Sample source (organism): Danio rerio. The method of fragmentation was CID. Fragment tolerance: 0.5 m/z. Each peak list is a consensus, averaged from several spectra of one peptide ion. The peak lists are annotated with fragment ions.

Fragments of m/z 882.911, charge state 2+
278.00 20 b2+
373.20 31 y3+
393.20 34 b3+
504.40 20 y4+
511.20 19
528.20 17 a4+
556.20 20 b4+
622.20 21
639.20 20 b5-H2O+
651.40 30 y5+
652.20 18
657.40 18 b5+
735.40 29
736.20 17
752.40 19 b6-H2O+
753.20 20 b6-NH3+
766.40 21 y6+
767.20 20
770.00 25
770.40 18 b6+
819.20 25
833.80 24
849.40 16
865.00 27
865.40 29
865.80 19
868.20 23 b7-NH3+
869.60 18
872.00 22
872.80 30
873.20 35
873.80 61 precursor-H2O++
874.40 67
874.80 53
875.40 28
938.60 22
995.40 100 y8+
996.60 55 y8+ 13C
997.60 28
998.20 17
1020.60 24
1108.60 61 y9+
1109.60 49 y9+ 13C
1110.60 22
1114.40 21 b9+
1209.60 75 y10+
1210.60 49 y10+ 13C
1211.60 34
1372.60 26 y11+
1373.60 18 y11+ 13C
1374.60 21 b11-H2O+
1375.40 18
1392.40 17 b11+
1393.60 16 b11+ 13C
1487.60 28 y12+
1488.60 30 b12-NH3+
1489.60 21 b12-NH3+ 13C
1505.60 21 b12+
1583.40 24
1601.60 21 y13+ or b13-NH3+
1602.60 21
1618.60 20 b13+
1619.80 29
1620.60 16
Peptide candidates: {"YNDYTLDNDFMLIK": "near certain, 99%"}
Chemical formula: C80H117N17O26S
Explained intensity: 56%